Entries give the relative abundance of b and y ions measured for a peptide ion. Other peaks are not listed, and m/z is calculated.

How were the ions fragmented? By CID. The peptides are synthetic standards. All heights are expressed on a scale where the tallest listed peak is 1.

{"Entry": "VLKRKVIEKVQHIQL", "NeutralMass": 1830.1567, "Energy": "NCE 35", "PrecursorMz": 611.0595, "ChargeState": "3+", "mzs": [260.1605,313.2290,362.7632,373.2445,419.3053,433.2664,483.8266,497.3558,497.7876,510.3035,547.8740,554.3297,597.4083,603.8639,625.4508,661.4376,724.5192,729.9670,737.4304,745.9619,786.5090,810.0094,837.6033,850.5383,865.5254,866.5515,966.6459,994.5680], "intensities": [0.07,0.03,0.03,0.04,0.05,0.04,0.09,0.05,0.07,0.11,0.20,0.13,0.13,0.04,0.03,0.12,0.04,0.20,0.07,0.03,1.00,0.08,0.03,0.11,0.04,0.03,0.04,0.08], "assignment": ["y2","b5++","b6++","y3","b7++","y7++","b8++","b4","y8++","y4","b9++","y9++","b10++","y10++","b5","b11++","b6","b12++","y6","y12++","b13++","y13++","b7","b14++","y7","y14++","b8","y8"]}

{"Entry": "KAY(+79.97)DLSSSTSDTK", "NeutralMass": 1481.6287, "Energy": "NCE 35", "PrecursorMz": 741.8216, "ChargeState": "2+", "mzs": [248.1605,363.1874,443.1690,450.2195,551.2672,558.1960,638.2991,668.7689,671.2800,677.7741,725.3312,758.3121,812.3632,845.3441,925.4473,932.3761,1033.4238,1040.4742,1120.4558,1235.4828,1283.5039,1336.5304,1354.5410], "intensities": [0.38,0.06,0.08,0.13,0.17,0.47,0.23,0.04,0.42,0.06,0.38,0.14,0.78,0.12,0.63,0.09,0.08,0.14,0.04,1.00,0.16,0.13,0.40], "assignment": ["y2","y3","b3","y4","y5","b4","y6","b12++","b5","y12++","y7","b6","y8","b7","y9","b8","b9","y10","b10","b11","y11","b12","y12"]}

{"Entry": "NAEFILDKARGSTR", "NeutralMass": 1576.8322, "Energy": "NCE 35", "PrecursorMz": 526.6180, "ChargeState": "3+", "mzs": [186.0873,315.1299,324.1828,388.2303,420.2201,445.7438,462.1983,466.2478,502.2858,558.8278,575.2824,576.3212,579.8170,632.3621,647.3583,651.8437,688.3665,696.8834,702.3675,732.4019,775.4533,803.3934], "intensities": [0.06,0.08,0.03,0.43,0.02,0.10,0.07,0.03,0.21,0.38,0.02,0.03,0.01,1.00,0.02,0.03,0.16,0.62,0.02,0.09,0.02,0.04], "assignment": ["b2","b3","y6++","y7++","y4","y8++","b4","b8++","y9++","y10++","b5","y5","b10++","y11++","y6","b12++","b6","y12++","b13++","y13++","y7","b7"]}

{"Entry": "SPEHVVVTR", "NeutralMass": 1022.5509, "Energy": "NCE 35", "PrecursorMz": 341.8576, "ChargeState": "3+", "mzs": [175.1190,185.0921,188.1212,226.1004,237.6554,276.1666,287.1896,314.1347,325.1689,355.7190,374.7030,375.2350,420.2403,425.2269,451.1936,468.7667,474.3035,550.2620,573.3719,649.3304], "intensities": [0.04,0.07,0.03,0.03,0.04,0.24,0.09,0.04,0.21,0.07,0.03,0.72,0.37,0.04,0.21,1.00,0.28,0.12,0.04,0.03], "assignment": ["y1","b2","y3++","b4++","y4++","y2","y5++","b3","b6++","y6++","b7++","y3","y7++","b8++","b4","y8++","y4","b5","y5","b6"]}

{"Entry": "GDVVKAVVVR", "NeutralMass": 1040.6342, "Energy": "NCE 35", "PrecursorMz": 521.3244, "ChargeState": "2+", "mzs": [175.1190,272.1241,274.1874,285.6659,336.2318,371.1925,373.2558,385.7660,434.2686,435.3002,472.3242,492.8137,499.2875,543.3613,570.3246,669.3930,671.4563,768.4614,770.5247,867.5298,869.5931], "intensities": [0.05,0.35,0.04,0.06,0.22,0.13,0.14,0.14,0.03,0.43,0.35,0.04,0.08,1.00,0.11,0.07,0.96,0.05,0.25,0.05,0.02], "assignment": ["y1","b3","y2","b6++","y6++","b4","y3","y7++","b9++","y8++","y4","y9++","b5","y5","b6","b7","y6","b8","y7","b9","y8"]}

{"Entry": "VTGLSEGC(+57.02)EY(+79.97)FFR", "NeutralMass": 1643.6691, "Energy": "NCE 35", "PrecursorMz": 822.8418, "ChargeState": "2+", "mzs": [258.1448,322.1874,371.2289,458.2609,469.2558,501.1830,529.6937,587.3035,594.2150,637.7310,644.3250,694.2731,712.2855,722.7838,773.3076,804.3557,841.3280,933.3982,1001.3587,1058.3801,1176.4279,1187.4227,1274.4547,1323.4963,1387.5388,1444.5603,1470.5647], "intensities": [0.03,0.04,0.04,0.04,0.09,0.06,0.04,0.08,0.04,0.13,0.08,0.11,0.16,0.31,0.37,1.00,0.14,0.04,0.10,0.55,0.06,0.12,0.46,0.03,0.02,0.04,0.04], "assignment": ["b3","y2","b4","b5","y3","y6++","y7++","b6","y8++","y9++","b7","y10++","y4","y11++","y12++","b8","y5","b9","y6","y7","b10","y8","y9","b11","y10","y11","b12"]}

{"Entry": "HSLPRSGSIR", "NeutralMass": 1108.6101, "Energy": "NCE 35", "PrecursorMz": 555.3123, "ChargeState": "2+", "mzs": [175.1190,225.0982,338.1823,368.1985,386.7249,411.7145,432.2565,443.2669,468.2565,486.7829,519.2885,591.3362,675.3896,678.3682,735.3896,772.4424,822.4217,885.5265,935.5057,972.5585], "intensities": [0.44,0.52,0.16,0.16,0.24,0.20,0.12,0.32,0.16,0.44,0.56,0.16,0.04,0.08,0.08,0.20,0.16,0.08,1.00,0.08], "assignment": ["y1","b2","b3","b7++","y7++","b8++","y4","y8++","b9++","y9++","y5","b5","y6","b6","b7","y7","b8","y8","b9","y9"]}

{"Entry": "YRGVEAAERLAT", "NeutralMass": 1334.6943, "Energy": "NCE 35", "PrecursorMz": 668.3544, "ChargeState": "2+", "mzs": [304.1867,320.1717,377.1932,430.7273,438.7141,460.2878,476.2616,480.2614,508.7722,516.7647,573.3067,586.8228,589.3304,605.3042,608.8253,660.3675,676.3413,731.4046,747.3784,860.4472,876.4210,959.5156,1016.5371,1032.5221], "intensities": [0.05,0.22,0.03,0.07,0.07,0.42,0.12,0.02,0.33,0.52,0.30,0.15,0.17,0.60,1.00,0.52,0.10,0.60,0.22,0.30,0.48,0.08,0.97,0.02], "assignment": ["y3","b2","b3","y8++","b8++","y4","b4","y9++","y10++","b9++","b10++","y11++","y5","b5","b11++","y6","b6","y7","b7","y8","b8","y9","y10","b9"]}

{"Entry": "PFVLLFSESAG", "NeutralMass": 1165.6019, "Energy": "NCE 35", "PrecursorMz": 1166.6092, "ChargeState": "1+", "mzs": [344.1969,457.2809,570.3650,597.2515,710.3356,717.4334,804.4655,823.4196,933.5081,1020.5400,1091.5771], "intensities": [0.01,0.12,0.21,0.46,1.00,0.62,0.24,0.04,0.75,0.76,0.79], "assignment": ["b3","b4","b5","y6","y7","b6","b7","y8","b8","b9","b10"]}

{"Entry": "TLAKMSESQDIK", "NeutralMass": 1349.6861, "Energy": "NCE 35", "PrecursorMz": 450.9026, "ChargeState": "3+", "mzs": [147.1128,260.1969,273.1594,295.6609,316.6754,360.1821,375.2238,381.1967,403.6982,414.2711,424.7128,469.2184,488.7420,503.2824,533.2659,545.3116,546.2555,568.7844,590.3144,602.7975,632.3436,719.3570,761.3862,806.3890], "intensities": [0.02,0.12,0.01,0.05,0.03,0.03,0.03,0.07,0.09,0.10,0.04,0.06,0.04,0.05,0.01,0.16,0.10,0.03,1.00,0.07,0.04,0.03,0.02,0.04], "assignment": ["y1","y2","b5++","y5++","b6++","y6++","y3","b7++","y7++","b4","b8++","y8++","b9++","y4","y9++","b5","b10++","y10++","y5","b11++","b6","y6","b7","y7"]}